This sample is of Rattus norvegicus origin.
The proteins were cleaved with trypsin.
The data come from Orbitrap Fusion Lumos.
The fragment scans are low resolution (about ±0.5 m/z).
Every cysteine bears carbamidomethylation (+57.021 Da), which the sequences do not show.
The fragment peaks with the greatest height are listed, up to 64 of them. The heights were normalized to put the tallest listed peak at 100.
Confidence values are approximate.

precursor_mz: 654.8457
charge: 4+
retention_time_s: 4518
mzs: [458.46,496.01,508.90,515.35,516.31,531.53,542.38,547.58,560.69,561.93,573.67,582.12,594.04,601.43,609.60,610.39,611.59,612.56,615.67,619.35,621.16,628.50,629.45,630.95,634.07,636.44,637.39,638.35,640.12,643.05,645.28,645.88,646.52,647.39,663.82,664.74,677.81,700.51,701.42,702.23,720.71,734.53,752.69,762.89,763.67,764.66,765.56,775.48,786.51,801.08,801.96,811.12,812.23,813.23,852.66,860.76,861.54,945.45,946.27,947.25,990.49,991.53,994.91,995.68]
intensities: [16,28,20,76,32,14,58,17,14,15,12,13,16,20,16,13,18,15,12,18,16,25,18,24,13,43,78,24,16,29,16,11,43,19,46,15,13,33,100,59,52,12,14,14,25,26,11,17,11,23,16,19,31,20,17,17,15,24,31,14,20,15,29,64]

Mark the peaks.
458.46  y(4)
515.35  y(5)
516.31  y(5) iso1
542.38  y(11)(2+)
628.50  y(6)
637.39  b(10)(2+)
720.71  b(19)(3+)
945.45  b(16)(2+)
995.68  y(18)(2+)

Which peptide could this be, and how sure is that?
NEVFHRDIVYEMGELGVLGPTIK
Match confidence: confident

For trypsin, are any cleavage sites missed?
The peptide has 1, after R6.